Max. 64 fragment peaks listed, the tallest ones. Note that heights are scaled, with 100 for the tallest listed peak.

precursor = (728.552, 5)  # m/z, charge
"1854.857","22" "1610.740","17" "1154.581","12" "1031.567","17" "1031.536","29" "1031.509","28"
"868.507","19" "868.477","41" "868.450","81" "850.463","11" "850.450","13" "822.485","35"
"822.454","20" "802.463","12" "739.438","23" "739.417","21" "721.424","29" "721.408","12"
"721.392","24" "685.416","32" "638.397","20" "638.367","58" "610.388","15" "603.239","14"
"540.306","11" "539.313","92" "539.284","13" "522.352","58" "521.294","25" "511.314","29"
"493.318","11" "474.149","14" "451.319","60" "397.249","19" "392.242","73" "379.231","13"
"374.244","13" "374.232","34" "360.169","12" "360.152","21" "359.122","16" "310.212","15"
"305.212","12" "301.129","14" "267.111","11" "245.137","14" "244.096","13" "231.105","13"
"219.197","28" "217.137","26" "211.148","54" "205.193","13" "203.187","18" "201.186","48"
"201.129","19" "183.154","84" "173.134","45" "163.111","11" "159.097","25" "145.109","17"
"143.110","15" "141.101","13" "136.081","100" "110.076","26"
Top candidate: [+304.2054]-SFVTEYPIVSIEDPFDQDDWEHYAK[+304.2054]
Match probability: 90%
Modified residues: an iTRAQ 8-plex tag on the N-terminus and an iTRAQ 8-plex tag on K25
Molecular formula: C154[13C]14H240N36[15N]2O52
Intensity explained: 39%
Cleavages seen: 11 of 24
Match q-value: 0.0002
Precursor neutral mass: 3637.724 Da
Order not fixed by the main ion series: V3-T4, P7-D13, P14-F15, D16-E21
Ions assigned:
"1854.857","22" [y12] "1610.740","17" [y10] "1154.581","12" [?] "1031.567","17" [?] "1031.536","29" [b6] "1031.509","28" [?]
"868.507","19" [?] "868.477","41" [b5] "868.450","81" [?] "850.463","11" [b5-H2O] "850.450","13" [?] "822.485","35" [y4]
"822.454","20" [?] "802.463","12" [?] "739.438","23" [b4] "739.417","21" [?] "721.424","29" [b4-H2O] "721.408","12" [?]
"721.392","24" [?] "685.416","32" [y3] "638.397","20" [?] "638.367","58" [?] "610.388","15" [a3] "603.239","14" [internal PFDQD]
"540.306","11" [?] "539.313","92" [b2] "539.284","13" [?] "522.352","58" [y2] "521.294","25" [b2-H2O] "511.314","29" [a2]
"493.318","11" [?] "474.149","14" [internal DQDD] "451.319","60" [y1] "397.249","19" [?] "392.242","73" [b1] "379.231","13" [?]
"374.244","13" [?] "374.232","34" [?] "360.169","12" [?] "360.152","21" [internal DPF] "359.122","16" [internal DQD] "310.212","15" [internal PIV]
"305.212","12" [whole tag] "301.129","14" [?] "267.111","11" [?] "245.137","14" [?] "244.096","13" [?] "231.105","13" [?]
"219.197","28" [?] "217.137","26" [?] "211.148","54" [?] "205.193","13" [?] "203.187","18" [?] "201.186","48" [?]
"201.129","19" [?] "183.154","84" [?] "173.134","45" [?] "163.111","11" [?] "159.097","25" [?] "145.109","17" [?]
"143.110","15" [?] "141.101","13" [?] "136.081","100" [?] "110.076","26" [?]

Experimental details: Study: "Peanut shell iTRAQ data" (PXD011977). Biological source: Arachis hypogaea. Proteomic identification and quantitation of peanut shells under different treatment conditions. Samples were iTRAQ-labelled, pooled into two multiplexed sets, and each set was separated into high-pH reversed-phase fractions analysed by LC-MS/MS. Sample details: run type: fraction series; material: shell; extract: high-pH reversed-phase peptide fraction; itraq channels: mixed treatment conditions. Proteins were subjected to digestion with trypsin. The peptides were measured on TripleTOF 5600.